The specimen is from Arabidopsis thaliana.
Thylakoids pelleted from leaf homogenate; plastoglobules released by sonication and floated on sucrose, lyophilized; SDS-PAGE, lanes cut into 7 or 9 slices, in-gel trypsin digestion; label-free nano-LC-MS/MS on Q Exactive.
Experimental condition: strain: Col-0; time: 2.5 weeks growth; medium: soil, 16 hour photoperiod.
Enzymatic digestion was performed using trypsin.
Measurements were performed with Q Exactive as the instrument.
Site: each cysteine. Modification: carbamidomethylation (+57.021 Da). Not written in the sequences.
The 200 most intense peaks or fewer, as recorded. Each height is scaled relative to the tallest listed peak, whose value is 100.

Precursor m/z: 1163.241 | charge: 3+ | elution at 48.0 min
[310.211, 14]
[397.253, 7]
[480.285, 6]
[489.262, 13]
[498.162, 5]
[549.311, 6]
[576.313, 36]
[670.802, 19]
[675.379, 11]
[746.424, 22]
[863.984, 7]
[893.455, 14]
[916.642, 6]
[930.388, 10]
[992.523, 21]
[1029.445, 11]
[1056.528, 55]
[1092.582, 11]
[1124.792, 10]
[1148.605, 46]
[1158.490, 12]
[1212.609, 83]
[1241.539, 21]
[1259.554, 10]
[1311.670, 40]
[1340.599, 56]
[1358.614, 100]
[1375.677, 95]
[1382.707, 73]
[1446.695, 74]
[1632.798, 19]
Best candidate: AVDQNSEGEVETVPIVSTSVAYGVYM(ox)AVSSNLR (high)
Modifications: oxidation on M26 | Chemical formula: C149H239N39O55S | Bonds covered: 14 of 32 | Measured neutral mass: 3486.701 Da | Order taken from the database: A1-E9, P14-T18, S19-V20, G23-V24, S29-R33
Labelled peaks:
1358.61: b13
1375.68: y12
1212.61: y11
1446.70: y13
1382.71: y13-CH4SO
1340.60: b13-H2O
1056.53: y9
1148.61: y11-CH4SO
1311.67: y12-CH4SO
576.31: y5
746.42: y7
992.52: y9-CH4SO
1241.54: b12-H2O
1632.80: y15
893.46: y8
1158.49: b11
1029.45: b10
675.38: y6
1259.55: b12
930.39: b9